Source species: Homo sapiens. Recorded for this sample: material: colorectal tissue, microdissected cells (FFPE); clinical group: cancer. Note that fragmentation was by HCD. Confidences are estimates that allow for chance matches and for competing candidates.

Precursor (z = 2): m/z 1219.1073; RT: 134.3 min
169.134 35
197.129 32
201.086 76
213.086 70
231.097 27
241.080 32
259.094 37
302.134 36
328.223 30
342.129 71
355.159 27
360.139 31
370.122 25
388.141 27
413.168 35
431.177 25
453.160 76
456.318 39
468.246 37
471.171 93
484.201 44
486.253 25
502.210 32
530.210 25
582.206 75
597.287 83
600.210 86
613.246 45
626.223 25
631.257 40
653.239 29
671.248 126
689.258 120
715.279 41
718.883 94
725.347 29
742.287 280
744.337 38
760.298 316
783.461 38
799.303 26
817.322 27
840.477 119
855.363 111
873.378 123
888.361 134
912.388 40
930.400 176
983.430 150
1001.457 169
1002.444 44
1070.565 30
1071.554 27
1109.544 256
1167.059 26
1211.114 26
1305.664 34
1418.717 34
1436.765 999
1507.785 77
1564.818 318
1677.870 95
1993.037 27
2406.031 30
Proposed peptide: EEETEAAIGAPPTATEGPETKPVL
Confidence: 99%
Mods: none
Elemental formula: C105H169N25O41
Protein's organism: Homo sapiens
Observed mass: 2436.200 Da
Stretches of unproven order: T4-A6, P11-A14, T15-E16, P18-T20, P22-L24
Peak identities: y3+ at 328.223 | y4+ at 456.318 | y7+ at 783.461 | y8+ at 840.477 | y10+ at 1070.565 | y14+ at 1436.765 | y14++ at 718.883 | y15+ at 1507.785 | y16+ at 1564.818 | b2+ at 259.094 | b3+ at 388.141 | b6+ at 689.258 | b7+ at 760.298 | b8+ at 873.378 | b9+ at 930.400 | b10+ at 1001.457 | b2-H2O+ at 241.080 | b3-H2O+ at 370.122 | b4-H2O+ at 471.171 | b5-H2O+ at 600.210 | b6-H2O+ at 671.248 | b7-H2O+ at 742.287 | b8-H2O+ at 855.363 | b9-H2O+ at 912.388 | b10-H2O+ at 983.430 | a2+ at 231.097 | a3+ at 360.139 | int(PV-CO) at 169.134 | int(PV) at 197.129 | int(EA) at 201.086 | int(TEA) at 302.134 | int(EGPE) at 413.168 | int(ETEA) at 431.177 | int(PPTAT) at 468.246 | int(PPTATE) at 597.287